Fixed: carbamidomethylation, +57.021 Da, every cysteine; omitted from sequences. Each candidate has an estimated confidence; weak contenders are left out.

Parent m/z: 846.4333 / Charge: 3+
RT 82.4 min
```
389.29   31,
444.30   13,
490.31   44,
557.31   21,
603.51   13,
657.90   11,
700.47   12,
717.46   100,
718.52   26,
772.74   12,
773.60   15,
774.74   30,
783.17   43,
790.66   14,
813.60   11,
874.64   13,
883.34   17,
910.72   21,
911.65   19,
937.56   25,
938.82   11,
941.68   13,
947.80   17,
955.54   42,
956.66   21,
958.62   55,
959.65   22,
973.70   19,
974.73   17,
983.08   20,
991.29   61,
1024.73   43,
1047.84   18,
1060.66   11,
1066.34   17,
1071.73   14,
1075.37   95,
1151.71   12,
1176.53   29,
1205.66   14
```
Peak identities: 389.29 y3, 490.31 y4, 717.46 y6, 958.62 y8, 1071.73 y9, 657.90 y11^2+, 783.17 y13^2+, 883.34 y15^2+, 947.80 y16^2+, 991.29 y17^2+, 1047.84 y18^2+, 1176.53 y20^2+, 444.30 b4, 557.31 b5, 1060.66 b10, 790.66 b14^2+, 1024.73 b18^2+, 1075.37 b19^2+, 700.47 y6-NH3, 813.60 y7-NH3, 955.54 b9-H2O, 1205.66 b11-H2O, 1066.34 b19-H2O^2+, 603.51 y5 or b11-H2O^2+, 718.52 y6 iso1, 956.66 b9-H2O iso1, 959.65 y8 iso1
Top candidate: SVQEISETVSYNEIQINITNQK
Assignment confidence: 99%
Mods: none
Theoretical neutral mass: 2536.2657 Da
Share of listed intensity explained: 78%
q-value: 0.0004
Protein: Trigger factor (tig, Q601G9)
Location: 394-415
Taxon: Mesomycoplasma hyopneumoniae
Neutral mass: 2536.278 Da

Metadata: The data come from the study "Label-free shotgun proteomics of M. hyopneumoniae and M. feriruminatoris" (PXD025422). Organisms in this study: Mesomycoplasma hyopneumoniae 232 and Mycoplasma feriruminatoris. The sample: strain: 232; material: cells; medium: Hayflick medium without glucose with 0.5% sodium pyruvate; time: 48 h growth. Digestion of the proteins employed trypsin. Acquisition: CID on LTQ Orbitrap Velos. MS2 resolution: low (0.5 m/z tolerance).